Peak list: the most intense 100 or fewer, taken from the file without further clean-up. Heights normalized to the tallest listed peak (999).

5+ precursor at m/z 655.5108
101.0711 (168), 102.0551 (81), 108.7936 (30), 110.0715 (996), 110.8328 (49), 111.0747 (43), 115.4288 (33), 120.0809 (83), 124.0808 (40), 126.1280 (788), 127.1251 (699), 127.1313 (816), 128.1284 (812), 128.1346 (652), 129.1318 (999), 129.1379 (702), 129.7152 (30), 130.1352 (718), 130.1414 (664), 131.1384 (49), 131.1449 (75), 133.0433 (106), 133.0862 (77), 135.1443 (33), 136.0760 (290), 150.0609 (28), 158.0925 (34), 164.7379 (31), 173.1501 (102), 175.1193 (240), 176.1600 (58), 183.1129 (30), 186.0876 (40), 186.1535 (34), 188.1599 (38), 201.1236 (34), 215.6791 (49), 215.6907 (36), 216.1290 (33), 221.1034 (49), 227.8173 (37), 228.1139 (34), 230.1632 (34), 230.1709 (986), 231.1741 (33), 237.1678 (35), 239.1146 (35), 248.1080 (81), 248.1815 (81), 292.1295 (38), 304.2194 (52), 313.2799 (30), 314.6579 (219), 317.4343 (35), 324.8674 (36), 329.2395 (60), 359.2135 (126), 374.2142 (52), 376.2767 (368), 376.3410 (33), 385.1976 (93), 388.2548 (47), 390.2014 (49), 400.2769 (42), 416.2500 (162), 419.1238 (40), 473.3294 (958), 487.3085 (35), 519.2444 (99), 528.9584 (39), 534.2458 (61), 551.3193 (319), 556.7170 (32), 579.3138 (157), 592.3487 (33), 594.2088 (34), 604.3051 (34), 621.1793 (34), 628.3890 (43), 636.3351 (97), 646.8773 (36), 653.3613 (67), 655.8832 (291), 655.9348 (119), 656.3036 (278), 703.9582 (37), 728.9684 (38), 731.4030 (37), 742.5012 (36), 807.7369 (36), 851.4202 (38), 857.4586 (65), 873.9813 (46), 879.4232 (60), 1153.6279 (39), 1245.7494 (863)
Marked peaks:
101.0711	imm Q
102.0551	imm E
110.0715	imm H
111.0747	imm H isotope
126.1280	tag reporter
127.1251	tag reporter
127.1313	tag reporter
128.1284	tag reporter
128.1346	tag reporter
129.1318	tag reporter
129.1379	tag reporter
130.1352	tag reporter
130.1414	tag reporter
131.1384	tag reporter
131.1449	tag reporter
133.0433	imm C(cam)
136.0760	imm Y
230.1709	intact tag
231.1741	intact tag isotope
237.1678	y2²⁺
376.2767	y1
388.2548	a1
416.2500	b1
419.1238	int(C[Carbamidomethyl]EE)
473.3294	y2
551.3193	a2
579.3138	b2
636.3351	b3
731.4030	y11²⁺
879.4232	b5
Ranked matches: {"[TMT6plex]-WYGQDNTC[Carbamidomethyl]EEYHTVGPHSC[Carbamidomethyl]HIPK[TMT6plex]": "90%"}
PTMs: a TMT 6/10/11-plex tag on the N-terminus, carbamidomethylation on C8, carbamidomethylation on C19 and a TMT 6/10/11-plex tag on K23
Molecular formula: C138[13C]8H211N37[15N]2O43S2
Monoisotopic mass: 3272.5173 Da
Intensity explained: 71%
From protein: Cytokine receptor-like factor 1 (CRLF1, O75462)
Residues: 177-199
Organism: Homo sapiens
Residues the ladder does not order: Q4-D5, N6-H12, T13-I21

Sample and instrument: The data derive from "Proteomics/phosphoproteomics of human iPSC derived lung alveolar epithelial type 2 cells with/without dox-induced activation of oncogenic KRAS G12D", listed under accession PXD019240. Taxonomy: Homo sapiens. The sample: strain: iPSC line with NKX2-1 GFP and SFTPC tdTomato reporters; material: iPSC-derived alveolar epithelial type 2 cells; genotype: doxycycline-inducible KRAS G12D in AAVS1; extract: whole proteome; tmt mix: doxycycline vs vehicle. The proteins were cleaved with trypsin. Tandem mass spectra were obtained on Q Exactive HF-X. Fragment m/z values are singly charged equivalents where a charge could be assigned, and as recorded otherwise.